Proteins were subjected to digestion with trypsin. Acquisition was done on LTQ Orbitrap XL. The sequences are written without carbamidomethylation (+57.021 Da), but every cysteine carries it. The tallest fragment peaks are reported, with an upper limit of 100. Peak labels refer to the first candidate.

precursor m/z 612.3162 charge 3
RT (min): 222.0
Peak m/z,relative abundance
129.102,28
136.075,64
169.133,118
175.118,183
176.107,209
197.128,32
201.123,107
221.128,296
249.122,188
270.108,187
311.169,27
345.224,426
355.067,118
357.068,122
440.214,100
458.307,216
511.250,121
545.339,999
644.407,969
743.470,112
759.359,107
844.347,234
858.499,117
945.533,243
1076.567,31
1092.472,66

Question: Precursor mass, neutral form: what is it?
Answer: 1833.927 Da, from (m/z − 1.00728) × 3.

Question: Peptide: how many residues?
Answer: Residue count: 17.

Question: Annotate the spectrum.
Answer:
175.118	y1
345.224	y3
458.307	y4
545.339	y5
644.407	y6
743.470	y7
858.499	y8
945.533	y9
1076.567	y10
249.122	b2
759.359	b7
1092.472	b10
221.128	a2
169.133	internal PV-CO
197.128	internal PV
201.123	internal SL
311.169	internal PVN
440.214	internal PVNE
511.250	internal PVNEA

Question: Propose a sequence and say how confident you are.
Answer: {"FTPVNEAMSDVVSLGLR": "99%"}

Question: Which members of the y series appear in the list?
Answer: y1, y3, y4, y5, y6, y7, y8, y9 and y10.

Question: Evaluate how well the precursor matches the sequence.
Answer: Calculated m/z: 612.3171; error: -1.5 ppm.

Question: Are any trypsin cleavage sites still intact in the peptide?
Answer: None present.